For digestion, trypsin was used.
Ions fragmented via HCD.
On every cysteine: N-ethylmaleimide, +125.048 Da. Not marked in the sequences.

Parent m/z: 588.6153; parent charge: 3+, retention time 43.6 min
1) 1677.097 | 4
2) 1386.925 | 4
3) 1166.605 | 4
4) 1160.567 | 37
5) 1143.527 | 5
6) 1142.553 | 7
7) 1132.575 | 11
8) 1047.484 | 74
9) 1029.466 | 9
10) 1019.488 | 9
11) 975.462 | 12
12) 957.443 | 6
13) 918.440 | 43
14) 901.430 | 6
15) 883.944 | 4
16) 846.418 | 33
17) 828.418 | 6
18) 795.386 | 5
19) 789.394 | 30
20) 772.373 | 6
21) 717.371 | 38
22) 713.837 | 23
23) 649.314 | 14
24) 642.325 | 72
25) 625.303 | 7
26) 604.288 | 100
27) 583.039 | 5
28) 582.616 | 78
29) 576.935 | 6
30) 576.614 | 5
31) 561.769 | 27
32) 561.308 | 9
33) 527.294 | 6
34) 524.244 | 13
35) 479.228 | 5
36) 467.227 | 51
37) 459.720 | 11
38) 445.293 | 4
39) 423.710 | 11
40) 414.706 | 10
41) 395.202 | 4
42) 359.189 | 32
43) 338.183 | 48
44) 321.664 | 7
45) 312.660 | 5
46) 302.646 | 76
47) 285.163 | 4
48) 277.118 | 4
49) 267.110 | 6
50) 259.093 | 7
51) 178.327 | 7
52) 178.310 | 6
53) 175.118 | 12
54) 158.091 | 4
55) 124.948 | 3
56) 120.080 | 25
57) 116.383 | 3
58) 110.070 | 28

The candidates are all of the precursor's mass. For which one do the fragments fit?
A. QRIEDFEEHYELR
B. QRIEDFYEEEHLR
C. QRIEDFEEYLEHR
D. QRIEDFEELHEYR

Final answer: D, QRIEDFEELHEYR. The b and y ions that match come to 17 for A, 9 for B, 17 for C and 24 for D.

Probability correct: 99%
Peaks accounted for:
175.12  y1+
338.18  y2+
467.23  y3+
604.29  y4+
302.65  y4++
717.37  y5+
359.19  y5++
846.42  y6+
423.71  y6++
975.46  y7+
561.77  y8++
285.16  b2+
527.29  b4+
642.33  b5+
321.66  b5++
789.39  b6+
395.20  b6++
918.44  b7+
459.72  b7++
1047.48  b8+
524.24  b8++
1160.57  b9+
649.31  b10++
713.84  b11++
158.09  y1-NH3+
828.42  y6-H2O+
414.71  y6-H2O++
957.44  y7-H2O+
479.23  y7-H2O++
625.30  b5-NH3+
312.66  b5-H2O++
772.37  b6-NH3+
1029.47  b8-H2O+
1142.55  b9-H2O+
1143.53  b9-NH3+
1019.49  a8+
1132.58  a9+
582.62  prec-H2O+++
259.09  internal-EE
267.11  internal-HE
277.12  internal-FE
110.07  Imm-H
120.08  Imm-F